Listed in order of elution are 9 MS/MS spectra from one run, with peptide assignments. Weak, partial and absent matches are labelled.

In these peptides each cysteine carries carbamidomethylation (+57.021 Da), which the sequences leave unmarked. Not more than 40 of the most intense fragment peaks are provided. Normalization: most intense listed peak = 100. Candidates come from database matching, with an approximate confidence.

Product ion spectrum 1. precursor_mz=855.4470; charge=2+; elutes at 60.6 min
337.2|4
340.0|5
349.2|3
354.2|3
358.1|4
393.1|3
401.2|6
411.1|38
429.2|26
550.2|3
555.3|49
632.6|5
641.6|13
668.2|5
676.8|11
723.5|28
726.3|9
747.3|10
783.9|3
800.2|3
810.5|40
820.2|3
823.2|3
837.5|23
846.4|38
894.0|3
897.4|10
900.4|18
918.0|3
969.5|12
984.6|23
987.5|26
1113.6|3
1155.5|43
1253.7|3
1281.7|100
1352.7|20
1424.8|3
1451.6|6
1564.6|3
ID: GSAAAAPAESSSPAPPTLK, 90%
Formula: C73H120N20O27
Bonds covered: 8 of 18
Protein: Polysaccharide lyase (dsmv_0716, S7TGT4)
Peak assignments:
- 1281.7: y13
- 555.3: y5
- 1155.5: b14
- 810.5: y8
- 846.4: precursor-H2O²⁺
- 411.1: b6-H2O
- 723.5: y7
- 429.2: b6
- 987.5: b12
- 984.6: y10
- 1352.7: y14
- 900.4: b11
- 641.6: y13²⁺
- 969.5: b12-H2O
- 676.8: y14²⁺
- 897.4: y9
- 726.3: b9
- 401.2: a6
- 358.1: b5
- 1113.6: y11

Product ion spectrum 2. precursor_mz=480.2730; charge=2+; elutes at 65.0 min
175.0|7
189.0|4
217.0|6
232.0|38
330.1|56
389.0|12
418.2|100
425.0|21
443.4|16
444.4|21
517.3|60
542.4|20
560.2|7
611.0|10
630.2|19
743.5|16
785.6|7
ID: SEILVSVGR, 99%
Formula: C41H74N12O14
Bonds covered: 6 of 8
Protein: Electron transfer flavoprotein alpha/beta-subunit (dsmv_3831, S7U3P5)
Peak assignments:
- 418.2: y4
- 517.3: y5
- 330.1: b3
- 232.0: y2
- 542.4: b5
- 630.2: y6
- 443.4: b4
- 743.5: y7
- 175.0: y1
- 785.6: b8
- 217.0: b2
- 189.0: a2

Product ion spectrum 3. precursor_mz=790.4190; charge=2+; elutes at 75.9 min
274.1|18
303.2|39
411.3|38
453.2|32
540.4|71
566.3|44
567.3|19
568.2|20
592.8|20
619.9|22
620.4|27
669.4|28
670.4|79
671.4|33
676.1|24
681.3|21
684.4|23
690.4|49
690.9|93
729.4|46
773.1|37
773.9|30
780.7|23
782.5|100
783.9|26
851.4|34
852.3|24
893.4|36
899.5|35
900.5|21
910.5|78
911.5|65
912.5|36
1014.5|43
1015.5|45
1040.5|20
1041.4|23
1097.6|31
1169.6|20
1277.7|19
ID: VIEAAADQLEEHVR, 99%
Formula: C67H110N20O24
Bonds covered: 8 of 13
Protein: Replication protein A C-terminal domain-containing protein (dsmv_1376, S7U2Z7)
Peak assignments:
- 782.5: y6
- 670.4: b7
- 910.5: y7
- 540.4: y4
- 411.3: y3
- 893.4: b9-H2O or y7-NH3
- 671.4: b7 iso1
- 669.4: y5
- 684.4: y12²⁺
- 619.9: y11²⁺
- 1169.6: b11
- 1040.5: b10
- 274.1: y2

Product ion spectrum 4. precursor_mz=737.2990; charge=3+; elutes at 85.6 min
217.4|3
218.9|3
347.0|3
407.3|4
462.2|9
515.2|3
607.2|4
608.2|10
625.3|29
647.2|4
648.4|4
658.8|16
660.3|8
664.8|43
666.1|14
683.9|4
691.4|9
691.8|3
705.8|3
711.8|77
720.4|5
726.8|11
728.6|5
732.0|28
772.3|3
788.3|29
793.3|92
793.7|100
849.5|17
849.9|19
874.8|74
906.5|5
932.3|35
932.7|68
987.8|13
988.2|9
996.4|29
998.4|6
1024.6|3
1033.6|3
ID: AFQDYYPDDVSHCYGCGR, 90%
Formula: C95H128N26O32S2
Bonds covered: 7 of 17
Protein: Acyl-coenzyme A thioesterase THEM4 (dsmv_0026, S7U1Q3)
Peak assignments:
- 793.7: y13²⁺
- 711.8: y12²⁺
- 874.8: y14²⁺
- 932.7: y15²⁺
- 664.8: y16³⁺
- 788.3: b6
- 996.4: y8
- 625.3: b5
- 658.8: y16-H2O³⁺
- 987.8: y16-NH3²⁺ or y16-H2O²⁺
- 608.2: b5-NH3 or b10²⁺
- 462.2: b4
- 607.2: b5-H2O
- 772.3: y6
- 347.0: b3

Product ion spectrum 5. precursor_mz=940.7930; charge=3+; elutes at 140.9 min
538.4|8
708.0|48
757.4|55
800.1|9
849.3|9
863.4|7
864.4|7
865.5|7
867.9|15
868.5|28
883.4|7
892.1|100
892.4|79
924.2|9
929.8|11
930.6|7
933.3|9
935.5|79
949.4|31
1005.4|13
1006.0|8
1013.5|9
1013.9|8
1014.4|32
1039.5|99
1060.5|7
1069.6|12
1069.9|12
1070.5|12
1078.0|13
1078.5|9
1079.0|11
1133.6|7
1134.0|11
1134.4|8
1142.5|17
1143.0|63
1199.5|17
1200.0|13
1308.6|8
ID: GYGFIEQENGPDVFVHHSGINATGFK, 90%
Formula: C128H182N34O39
Bonds covered: 8 of 25
Protein: Cold-shock DNA-binding domain protein (dsmv_1477, S7V8B2)
Peak assignments:
- 892.1: y17²⁺
- 757.4: y14²⁺
- 708.0: y13²⁺
- 949.4: y18²⁺
- 1142.5: y21²⁺
- 1078.0: y20²⁺
- 1078.5: b10-NH3
- 538.4: b5
- 1013.9: y19²⁺
- 863.4: y16²⁺

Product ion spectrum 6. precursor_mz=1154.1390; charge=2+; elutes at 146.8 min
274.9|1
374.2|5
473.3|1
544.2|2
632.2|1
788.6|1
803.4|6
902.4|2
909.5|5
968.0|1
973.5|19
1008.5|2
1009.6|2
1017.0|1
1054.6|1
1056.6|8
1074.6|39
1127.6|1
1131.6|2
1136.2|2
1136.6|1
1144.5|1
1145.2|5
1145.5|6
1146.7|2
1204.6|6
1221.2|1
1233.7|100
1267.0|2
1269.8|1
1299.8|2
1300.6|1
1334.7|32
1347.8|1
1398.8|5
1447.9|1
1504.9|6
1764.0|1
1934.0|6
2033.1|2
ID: AQVVLYEGITPGAVDYSAVVQK, 99%
Formula: C105H167N25O33
Bonds covered: 9 of 21
Protein: Branched-chain amino acid ABC transporter periplasmic protein (dsmv_0753, S7UUK5)
Peak assignments:
- 1233.7: y12
- 1074.6: b10
- 1334.7: y13
- 973.5: b9
- 1056.6: b10-H2O
- 1934.0: b19
- 1504.9: y15
- 803.4: b7
- 1398.8: b14
- 1145.2: precursor-H2O²⁺
- 374.2: y3
- 909.5: y8
- 1299.8: b13
- 544.2: y5
- 2033.1: b20
- 1008.5: y9
- 1300.6: b13 iso1
- 473.3: y4
- 1764.0: b17

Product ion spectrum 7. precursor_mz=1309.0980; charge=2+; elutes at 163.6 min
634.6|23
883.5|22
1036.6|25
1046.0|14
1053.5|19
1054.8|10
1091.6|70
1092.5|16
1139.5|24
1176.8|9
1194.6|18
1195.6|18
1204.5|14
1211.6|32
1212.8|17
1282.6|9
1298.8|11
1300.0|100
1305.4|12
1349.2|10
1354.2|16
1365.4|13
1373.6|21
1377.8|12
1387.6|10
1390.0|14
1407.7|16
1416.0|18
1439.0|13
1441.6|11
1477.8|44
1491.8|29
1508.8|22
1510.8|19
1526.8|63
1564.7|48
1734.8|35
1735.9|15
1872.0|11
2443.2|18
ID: NLIADQIDGLSASDLPDNMEQMAR, 99%
Formula: C107H177N31O41S2
Bonds covered: 12 of 23
Protein: DsrE family protein (dsmv_0888, S7U957)
Peak assignments:
- 1300.0: precursor-H2O²⁺
- 1091.6: y9
- 1526.8: b15
- 1564.7: y14
- 1477.8: y13
- 1734.8: y16
- 1211.6: b12
- 1036.6: b10-NH3
- 1139.5: y21²⁺
- 634.6: y5
- 883.5: b8
- 1508.8: b15-H2O
- 1053.5: b10
- 1195.6: y22²⁺
- 1194.6: b12-NH3
- 2443.2: b23
- 1092.5: y9 iso1
- 1735.9: y16 iso1
- 1046.0: y19²⁺
- 1204.5: y10
- 1298.8: b13

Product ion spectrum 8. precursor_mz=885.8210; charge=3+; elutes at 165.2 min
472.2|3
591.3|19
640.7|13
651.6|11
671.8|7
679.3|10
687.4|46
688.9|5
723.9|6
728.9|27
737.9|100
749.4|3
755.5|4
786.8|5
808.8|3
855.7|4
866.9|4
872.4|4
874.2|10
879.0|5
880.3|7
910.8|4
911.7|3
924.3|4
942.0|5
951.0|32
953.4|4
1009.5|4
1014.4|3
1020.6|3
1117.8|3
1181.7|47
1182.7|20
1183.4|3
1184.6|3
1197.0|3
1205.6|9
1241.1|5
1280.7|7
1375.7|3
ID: NIAMHIAATNPAGIVPDDVPADLLAR, 90%
Formula: C116H191N33O36S
Bonds covered: 6 of 25
Protein: Elongation factor Ts (tsf, S7TX90)
Peak assignments:
- 737.9: b15²⁺
- 1181.7: y11
- 951.0: b19²⁺
- 728.9: b15-H2O²⁺
- 1182.7: y11 iso1
- 591.3: y11²⁺
- 640.7: y12²⁺
- 679.3: b14-H2O²⁺
- 1205.6: b12 or b24²⁺
- 1280.7: y12
- 1241.1: b25²⁺
- 942.0: b19-H2O²⁺
- 1009.5: a10
- 866.9: y17²⁺
- 755.5: y7
- 1020.6: b10-NH3
- 1375.7: b14
- 472.2: y4

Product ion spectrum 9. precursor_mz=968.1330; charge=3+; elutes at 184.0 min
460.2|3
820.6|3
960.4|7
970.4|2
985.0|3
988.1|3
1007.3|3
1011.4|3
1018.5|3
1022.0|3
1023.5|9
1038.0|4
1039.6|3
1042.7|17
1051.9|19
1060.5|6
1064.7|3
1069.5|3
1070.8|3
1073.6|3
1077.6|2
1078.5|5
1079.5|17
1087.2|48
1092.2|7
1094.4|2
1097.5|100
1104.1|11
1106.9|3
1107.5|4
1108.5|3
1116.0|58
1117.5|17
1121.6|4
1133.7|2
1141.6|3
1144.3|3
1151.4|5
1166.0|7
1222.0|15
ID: SSEGAMGFNAATDTYEDLIEAGVIDPTK, 60%; else another sequence or form, 40%
Peak assignments:
- 1116.0: b22²⁺
- 1087.2: b21²⁺
- 1051.9: b20²⁺
- 1042.7: y10
- 1222.0: b24²⁺
- 1023.5: b11
- 460.2: y4
- 1011.4: y19²⁺

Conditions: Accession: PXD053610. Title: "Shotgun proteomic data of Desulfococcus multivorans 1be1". The material is from Desulfococcus multivorans DSM 2059. Sample conditions: strain: 1be1 (DSM 2059); material: cells; extract: whole-cell lysate, tryptic digest (soluble proteins, shotgun). The proteins had been digested by trypsin. The instrument in this experiment was Bruker Daltonics amaZon series. Fragment masses are of low resolution, good to about 0.5 m/z.